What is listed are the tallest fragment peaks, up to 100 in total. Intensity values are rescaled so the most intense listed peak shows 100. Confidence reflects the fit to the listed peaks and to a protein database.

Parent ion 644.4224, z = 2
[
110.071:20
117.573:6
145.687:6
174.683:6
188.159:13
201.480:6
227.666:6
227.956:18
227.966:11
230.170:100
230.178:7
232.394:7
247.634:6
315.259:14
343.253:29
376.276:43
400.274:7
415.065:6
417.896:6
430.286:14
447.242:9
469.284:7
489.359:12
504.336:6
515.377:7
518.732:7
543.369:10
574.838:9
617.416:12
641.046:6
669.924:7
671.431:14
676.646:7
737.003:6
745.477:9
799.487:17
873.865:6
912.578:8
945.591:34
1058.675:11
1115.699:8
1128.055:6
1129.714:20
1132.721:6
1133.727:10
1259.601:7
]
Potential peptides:
1. (+229.16)-ISLQQLK(+229.16) - confident, 98%
Calculated mass: 1286.8328 Da; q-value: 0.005; Protein match: GH02722p (Dmel\CG12123, Q9W3F5); Organism: Drosophila melanogaster; Measured neutral mass: 1286.830 Da
Assigned peaks: 230.170 = intact tag, 315.259 = a1, 343.253 = b1, 376.276 = y1, 430.286 = b2, 489.359 = y2, 515.377 = a3, 543.369 = b3, 617.416 = y3, 671.431 = b4, 745.477 = y4, 799.487 = b5, 912.578 = b6, 945.591 = y6

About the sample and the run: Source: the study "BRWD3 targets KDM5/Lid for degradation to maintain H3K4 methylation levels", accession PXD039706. Source organism: Drosophila melanogaster. The sample: material: embryos; time: 18-24 h after egg laying; extract: anti-HA immunoprecipitation; mixed conditions: BRWD3-HA IP and Oregon-R control IP, 3 replicates each. Peptides were produced with trypsin as the protease. Fragment spectra were generated by HCD and measured on Orbitrap Fusion.